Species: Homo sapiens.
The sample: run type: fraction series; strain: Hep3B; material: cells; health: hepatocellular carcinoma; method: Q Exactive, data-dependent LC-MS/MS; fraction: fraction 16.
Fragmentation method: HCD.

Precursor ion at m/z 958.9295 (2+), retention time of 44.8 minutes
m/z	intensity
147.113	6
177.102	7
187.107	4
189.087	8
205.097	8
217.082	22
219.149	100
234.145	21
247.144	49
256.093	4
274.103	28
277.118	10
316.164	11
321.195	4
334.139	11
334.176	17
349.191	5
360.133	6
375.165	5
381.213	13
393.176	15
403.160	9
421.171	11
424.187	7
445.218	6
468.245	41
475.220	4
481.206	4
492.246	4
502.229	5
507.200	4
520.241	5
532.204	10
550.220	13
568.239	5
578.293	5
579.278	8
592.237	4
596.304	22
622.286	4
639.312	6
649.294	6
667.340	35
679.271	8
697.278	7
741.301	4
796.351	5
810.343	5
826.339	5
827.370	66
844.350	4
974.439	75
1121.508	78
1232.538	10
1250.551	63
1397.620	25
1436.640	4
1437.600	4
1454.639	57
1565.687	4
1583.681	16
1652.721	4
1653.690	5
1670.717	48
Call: FVSEGFEFFC(+57.02)AQSFSK
Certainty: 0.99
Molecular formula: C90H121N19O26S
Monoisotopic mass: 1915.8451 Da
Precursor mass error: -0.3 ppm
Cleavages seen: 14 of 15
From protein: Aspartate aminotransferase, cytoplasmic (GOT1, P17174)
Observed mass: 1915.844 Da
Annotation: 219.149 -> a2, 1121.508 -> y9, 974.439 -> y8, 827.370 -> y7, 1250.551 -> y10, 1454.639 -> y12, 247.144 -> b2, 1670.717 -> y14, 468.245 -> y4, 667.340 -> y6, 274.103 -> internal-SEG, 1397.620 -> y11, 217.082 -> internal-SE, 596.304 -> y5, 234.145 -> y2, 334.176 -> b3, 1583.681 -> y13, 381.213 -> y3, 421.171 -> internal-SEGF, 316.164 -> b3-H2O, 334.139 -> internal-EGF, 277.118 -> internal-FE, 1232.538 -> y10-H2O, 205.097 -> internal-GF, 579.278 -> y5-NH3, 189.087 -> internal-SE-CO, 177.102 -> internal-GF-CO, 424.187 -> internal-FEF, 360.133 -> internal-C(+57.02)AQ, 649.294 -> b6-H2O, 147.113 -> y1, 1653.690 -> y14-NH3, 810.343 -> y7-NH3, 502.229 -> b5-H2O, 578.293 -> y5-H2O, 520.241 -> b5, 796.351 -> b7, 507.200 -> internal-FC(+57.02)AQ, 481.206 -> internal-GFEF, 256.093 -> internal-SEG-H2O, 187.107 -> internal-VS, 492.246 -> a5, 1436.640 -> y12-H2O